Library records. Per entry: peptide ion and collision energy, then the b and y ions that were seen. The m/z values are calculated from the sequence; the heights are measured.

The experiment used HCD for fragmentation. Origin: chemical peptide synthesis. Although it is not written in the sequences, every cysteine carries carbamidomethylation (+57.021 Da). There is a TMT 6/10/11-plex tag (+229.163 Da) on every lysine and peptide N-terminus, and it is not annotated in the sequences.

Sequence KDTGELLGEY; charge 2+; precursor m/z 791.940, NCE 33
1272.7563 (2) "b8"
1215.7349 (4) "b7"
1102.6509 (9) "b6"
989.5668 (12) "b5"
860.5242 (1) "b4"
803.5027 (1) "b3"
702.4550 (7) "b2"
701.4031 (55) "b9++"
636.8818 (46) "b8++"
608.3711 (66) "b7++"
587.4281 (3) "b1"
551.8290 (100) "b6++"
495.2870 (89) "b5++"
481.2293 (2) "y4"
368.1452 (3) "y3"
311.1237 (2) "y2"
182.0812 (11) "y1"

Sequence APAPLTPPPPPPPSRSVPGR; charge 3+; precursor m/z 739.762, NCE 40
1437.7961 (8) "y14"
1340.7433 (11) "y13"
1243.6906 (25) "y12"
1146.6378 (28) "y11"
1049.5851 (19) "y10"
959.0389 (5) "y19++"
952.5323 (8) "y9"
910.5125 (3) "y18++"
874.9940 (4) "y17++"
780.4817 (52) "b6"
769.9255 (3) "y15++"
758.4268 (4) "y7"
719.4017 (24) "y14++"
679.4340 (38) "b5"
670.8753 (37) "y13++"
622.3489 (57) "y12++"
573.8226 (43) "y11++"
566.3500 (5) "b4"
525.2961 (20) "y10++"
515.2936 (4) "y5"
476.7698 (4) "y9++"
469.2972 (100) "b3"
428.2616 (2) "y4"
398.2601 (9) "b2"
329.1932 (7) "y3"
301.2073 (59) "b1"
175.1190 (14) "y1"

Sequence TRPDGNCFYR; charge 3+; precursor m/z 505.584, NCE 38
1028.4254 (17) "y8"
931.3727 (10) "y7"
816.3458 (60) "y6"
670.8164 (16) "b9++"
645.2814 (23) "y4"
589.2847 (21) "b8++"
515.7505 (51) "b7++"
514.7164 (6) "y8++"
485.2507 (18) "y3"
435.7352 (27) "b6++"
350.2030 (100) "b4++"
338.1823 (26) "y2"
331.2179 (8) "b1"
244.1631 (13) "b2++"
175.1190 (63) "y1"

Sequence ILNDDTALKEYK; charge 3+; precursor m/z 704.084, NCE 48
1085.6040 (4) "b8"
972.5200 (8) "b7"
901.4828 (10) "b6"
884.4983 (2) "y11++"
800.4351 (28) "b5"
713.4213 (1) "y8++"
685.4082 (16) "b4"
668.3817 (17) "y3"
655.9078 (2) "y7++"
605.3840 (1) "y6++"
570.3813 (12) "b3"
569.8654 (2) "y5++"
539.3391 (28) "y2"
513.3234 (1) "y4++"
456.3383 (28) "b2"
376.2757 (41) "y1"
343.2543 (100) "b1"

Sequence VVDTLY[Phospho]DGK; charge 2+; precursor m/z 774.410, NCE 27
1219.5809 (14) "y8"
1172.5438 (2) "b8"
1120.5125 (11) "y7"
1115.5223 (29) "b7"
1005.4855 (31) "y6"
1000.4954 (2) "b6"
904.4379 (4) "y5"
791.3538 (9) "y4"
757.4657 (8) "b5"
644.3817 (8) "b4"
548.3242 (6) "y3"
543.3340 (61) "b3"
433.2972 (100) "y2"
428.3070 (28) "b2"
376.2757 (9) "y1"
329.2386 (39) "b1"